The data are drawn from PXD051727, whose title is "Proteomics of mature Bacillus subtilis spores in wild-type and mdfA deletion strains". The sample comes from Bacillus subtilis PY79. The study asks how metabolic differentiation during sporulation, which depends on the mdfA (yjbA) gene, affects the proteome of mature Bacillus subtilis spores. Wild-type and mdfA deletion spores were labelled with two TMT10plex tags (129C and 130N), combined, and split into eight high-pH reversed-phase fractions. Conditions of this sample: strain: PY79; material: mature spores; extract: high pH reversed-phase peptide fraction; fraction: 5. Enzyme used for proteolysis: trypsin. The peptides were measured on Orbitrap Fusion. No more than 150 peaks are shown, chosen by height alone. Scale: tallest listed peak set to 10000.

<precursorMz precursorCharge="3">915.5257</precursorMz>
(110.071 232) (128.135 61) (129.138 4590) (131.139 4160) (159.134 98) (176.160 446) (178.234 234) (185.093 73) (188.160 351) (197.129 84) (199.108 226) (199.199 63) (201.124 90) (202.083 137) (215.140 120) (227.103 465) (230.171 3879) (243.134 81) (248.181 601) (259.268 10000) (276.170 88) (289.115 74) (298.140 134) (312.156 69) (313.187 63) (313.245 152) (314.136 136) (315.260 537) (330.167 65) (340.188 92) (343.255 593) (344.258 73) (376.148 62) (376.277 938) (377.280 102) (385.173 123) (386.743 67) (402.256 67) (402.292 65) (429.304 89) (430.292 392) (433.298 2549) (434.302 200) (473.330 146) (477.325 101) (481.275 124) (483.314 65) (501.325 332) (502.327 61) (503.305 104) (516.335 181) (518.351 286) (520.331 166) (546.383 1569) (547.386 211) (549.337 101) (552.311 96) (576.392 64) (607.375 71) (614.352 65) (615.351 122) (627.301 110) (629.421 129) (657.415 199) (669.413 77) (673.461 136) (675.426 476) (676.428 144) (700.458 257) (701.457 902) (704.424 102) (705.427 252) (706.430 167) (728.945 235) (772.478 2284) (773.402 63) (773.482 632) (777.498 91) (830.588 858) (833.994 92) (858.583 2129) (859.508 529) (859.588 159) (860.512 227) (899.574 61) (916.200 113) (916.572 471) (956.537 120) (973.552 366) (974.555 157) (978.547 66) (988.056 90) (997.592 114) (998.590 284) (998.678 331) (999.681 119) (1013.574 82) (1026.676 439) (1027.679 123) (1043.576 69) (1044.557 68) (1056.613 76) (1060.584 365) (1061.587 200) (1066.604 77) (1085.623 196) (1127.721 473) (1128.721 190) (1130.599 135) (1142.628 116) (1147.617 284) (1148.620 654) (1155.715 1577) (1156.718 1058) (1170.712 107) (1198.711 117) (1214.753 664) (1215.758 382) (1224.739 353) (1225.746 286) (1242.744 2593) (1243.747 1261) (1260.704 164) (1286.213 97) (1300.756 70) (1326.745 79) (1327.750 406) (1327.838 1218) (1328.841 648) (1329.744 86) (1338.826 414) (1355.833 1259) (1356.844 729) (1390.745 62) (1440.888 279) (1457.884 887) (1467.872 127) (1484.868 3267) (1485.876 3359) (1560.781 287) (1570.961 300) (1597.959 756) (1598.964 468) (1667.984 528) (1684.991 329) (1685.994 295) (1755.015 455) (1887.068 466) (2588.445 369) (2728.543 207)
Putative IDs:
* [TMT6plex]-LSAK[TMT6plex]PAESIEISSNSPEIGK[TMT6plex] | 0.99
Theoretical neutral mass: 2743.5576 Da; Backbone bonds with an ion: 17 of 19; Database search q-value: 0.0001; From protein: Beta sliding clamp (dnaN, P05649); Species: Bacillus subtilis
Assignments: y1 at 376.277 | y2 at 433.298 | y3 at 546.383 | y4 at 675.426 | y5 at 772.478 | y5^2 at 386.743 | y6 at 859.508 | y7 at 973.552 | y8 at 1060.584 | y9 at 1147.617 | y10 at 1260.704 | b1 at 343.255 | b3 at 501.325 | b4 at 858.583 | b6 at 1026.676 | b7 at 1155.715 | b8 at 1242.744 | b9 at 1355.833 | b10 at 1484.868 | b11 at 1597.959 | b12 at 1684.991 | y4-H2O at 657.415 | y9-NH3 at 1130.599 | b3-H2O at 483.314 | b8-H2O at 1224.739 | b9-H2O^2 at 669.413 | b12-H2O^2 at 833.994 | b15-NH3^2 at 978.547 | a1 at 315.260 | a2 at 402.292 | a3 at 473.330 | a4 at 830.588 | a6 at 998.678 | a7 at 1127.721 | a8 at 1214.753 | a9 at 1327.838 | SP internal at 185.093 | PE-CO internal at 199.108 | SI internal at 201.124 | SN internal at 202.083 | IE-CO internal at 215.140 | PE internal at 227.103 | IE internal at 243.134 | SSN internal at 289.115 | PAE internal at 298.140 | ESI-H2O internal at 312.156 | SPE internal at 314.136 | ESI internal at 330.167 | PEI internal at 340.188 | SSNS internal at 376.148 | PAES internal at 385.173 | AK[TMT6plex] internal at 429.304 | SAK[TMT6plex] internal at 516.335 | PAESIE internal at 627.301 | cleaved tag at 230.171 | reporter ion at 128.135 | reporter ion at 129.138 | reporter ion at 131.139 | b1 iso1 at 344.258 | y1 iso1 at 377.280 | y2 iso1 at 434.302 | b3 iso1 at 502.327 | y3 iso1 at 547.386 | y4 iso1 at 676.428 | y5 iso1 at 773.482 | b4 iso1 at 859.588 | y6 iso1 at 860.512 | y7 iso1 at 974.555 | a6 iso1 at 999.681 | b6 iso1 at 1027.679 | y8 iso1 at 1061.587 | a7 iso1 at 1128.721 | b7 iso1 at 1156.718 | a8 iso1 at 1215.758 | b8-H2O iso1 at 1225.746 | b8 iso1 at 1243.747 | a9 iso1 at 1328.841 | b9 iso1 at 1356.844 | b10 iso1 at 1485.876 | b11 iso1 at 1598.964 | b12 iso1 at 1685.994